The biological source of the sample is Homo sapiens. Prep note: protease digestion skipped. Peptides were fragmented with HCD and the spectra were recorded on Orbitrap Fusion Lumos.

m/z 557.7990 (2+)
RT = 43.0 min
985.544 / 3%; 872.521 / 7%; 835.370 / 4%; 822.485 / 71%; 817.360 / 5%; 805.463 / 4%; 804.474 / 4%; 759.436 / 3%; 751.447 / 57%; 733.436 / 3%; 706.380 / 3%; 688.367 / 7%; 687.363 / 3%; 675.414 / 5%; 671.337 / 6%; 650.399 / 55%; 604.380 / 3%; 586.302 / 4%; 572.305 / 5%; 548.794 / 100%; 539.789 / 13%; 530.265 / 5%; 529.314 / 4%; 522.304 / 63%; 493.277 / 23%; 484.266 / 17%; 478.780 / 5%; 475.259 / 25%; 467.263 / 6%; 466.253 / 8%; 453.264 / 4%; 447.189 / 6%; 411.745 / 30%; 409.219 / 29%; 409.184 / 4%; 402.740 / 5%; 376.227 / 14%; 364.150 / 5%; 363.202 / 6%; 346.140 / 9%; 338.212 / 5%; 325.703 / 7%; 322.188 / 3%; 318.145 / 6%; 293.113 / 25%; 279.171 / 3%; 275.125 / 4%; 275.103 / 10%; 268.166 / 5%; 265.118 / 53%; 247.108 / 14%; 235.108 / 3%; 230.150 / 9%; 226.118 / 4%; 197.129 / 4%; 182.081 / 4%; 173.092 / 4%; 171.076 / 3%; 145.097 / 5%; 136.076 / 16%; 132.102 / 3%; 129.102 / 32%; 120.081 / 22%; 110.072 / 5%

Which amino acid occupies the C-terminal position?
Phenylalanine, written F.

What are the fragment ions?
mz,ion
120.081,immonium F
136.076,immonium Y
145.097,internal AT-CO
173.092,internal AT
230.150,internal TK
235.108,internal YA
265.118,a2
275.103,b2-H2O
293.113,b2
322.188,y2
325.703,y5 2+
346.140,b3-H2O
364.150,b3
376.227,y6 2+
402.740,y7-H2O 2+
409.219,y3
411.745,y7 2+
447.189,b4-H2O
466.253,b8-H2O 2+
475.259,b8 2+
493.277,y8 2+
522.304,y4
548.794,p-H2O 2+
650.399,y5
688.367,b6-H2O
706.380,b6
733.436,y6-H2O
751.447,y6
804.474,y7-H2O
805.463,y7-NH3
822.485,y7
985.544,y8

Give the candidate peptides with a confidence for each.
EYATKISRF
Est. probability: 0.99
Other possibilities: none found

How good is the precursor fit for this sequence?
The calculated m/z equals 557.7982; accordingly, the error equals +1.4 ppm.

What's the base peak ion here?
m/z 548.794: p-H2O 2+, the whole peptide after loss of water.